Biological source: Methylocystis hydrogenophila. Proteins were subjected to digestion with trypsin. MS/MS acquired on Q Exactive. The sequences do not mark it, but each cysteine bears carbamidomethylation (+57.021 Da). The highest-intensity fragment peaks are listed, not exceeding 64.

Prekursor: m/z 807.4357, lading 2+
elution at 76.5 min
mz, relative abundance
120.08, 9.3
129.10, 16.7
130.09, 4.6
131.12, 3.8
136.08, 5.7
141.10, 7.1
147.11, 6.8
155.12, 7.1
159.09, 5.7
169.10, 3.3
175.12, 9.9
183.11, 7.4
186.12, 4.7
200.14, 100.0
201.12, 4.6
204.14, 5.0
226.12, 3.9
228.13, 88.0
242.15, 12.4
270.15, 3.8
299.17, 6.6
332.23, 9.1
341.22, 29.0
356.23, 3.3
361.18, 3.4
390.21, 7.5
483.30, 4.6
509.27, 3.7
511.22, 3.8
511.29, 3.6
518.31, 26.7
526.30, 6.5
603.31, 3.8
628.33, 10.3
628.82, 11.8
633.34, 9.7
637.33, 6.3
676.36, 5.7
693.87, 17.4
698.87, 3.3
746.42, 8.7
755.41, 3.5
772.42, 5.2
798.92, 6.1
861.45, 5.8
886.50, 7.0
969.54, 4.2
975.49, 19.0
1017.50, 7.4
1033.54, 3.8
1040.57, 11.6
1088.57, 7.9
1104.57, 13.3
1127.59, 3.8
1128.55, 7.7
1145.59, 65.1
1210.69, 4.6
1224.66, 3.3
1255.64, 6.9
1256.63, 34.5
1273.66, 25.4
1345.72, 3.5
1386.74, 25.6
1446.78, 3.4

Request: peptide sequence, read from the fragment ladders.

A neutral mass of 1612.857 Da follows from the precursor at m/z 807.4357 with charge 2+.

The y series is read from the C-terminus and starts from water plus a proton (19.018):
y1 147.11: +128.09 = K
y3 332.23: +185.12 = a mass that would fit G + K
y4 518.31: +186.08 = W
y5 633.34: +115.03 = D
y6 746.42: +113.08 = L/I
y7 861.45: +115.03 = D
y8 975.49: +114.04 = N
y9 1088.57: +113.08 = L/I
y10 1145.59: +57.02 = G
y11 1273.66: +128.07 = Q
y12 1386.74: +113.08 = L/I
Going from the last y ion to the whole peptide (MH+): 227.12 = a mass that would fit A + R, or L/I + N, or Q + V

b series, N-terminal residue first, counted from a proton (1.007):
b2 228.13: +227.12 = a mass that would fit A + R, or L/I + N, or Q + V
b3 341.22: +113.09 = L/I
b5 526.30: +185.08 = a mass that would fit A + N, or G + Q

From these steps alone: [227.12 Da]LQGLNDLDW[185.12 Da]K. Each L may be isoleucine.

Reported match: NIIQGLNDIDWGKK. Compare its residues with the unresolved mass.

The gap of 227.12 is NI, calculated 227.127.
The gap of 185.12 is GK, calculated 185.116.
Its calculated mass is 1612.857 Da, and the precursor gives 1612.857.

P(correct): 0.98
Peak assignments: 129.10 [y1-H2O], 130.09 [y1-NH3], 147.11 [y1], 159.09 [immonium W], 186.12 [int. GK], 200.14 [a2], 228.13 [b2], 242.15 [int. IQ], 299.17 [int. IQG], 332.23 [y3], 341.22 [b3], 509.27 [b5-NH3], 518.31 [y4], 526.30 [b5], 628.33 [y11-H2O^2], 628.82 [y11-NH3^2], 633.34 [y5], 637.33 [y11^2], 693.87 [y12^2], 746.42 [y6], 798.92 [parent-NH3^2], 861.45 [y7], 975.49 [y8], 1088.57 [y9], 1127.59 [y10-H2O], 1145.59 [y10], 1255.64 [y11-H2O], 1256.63 [y11-NH3], 1273.66 [y11], 1386.74 [y12]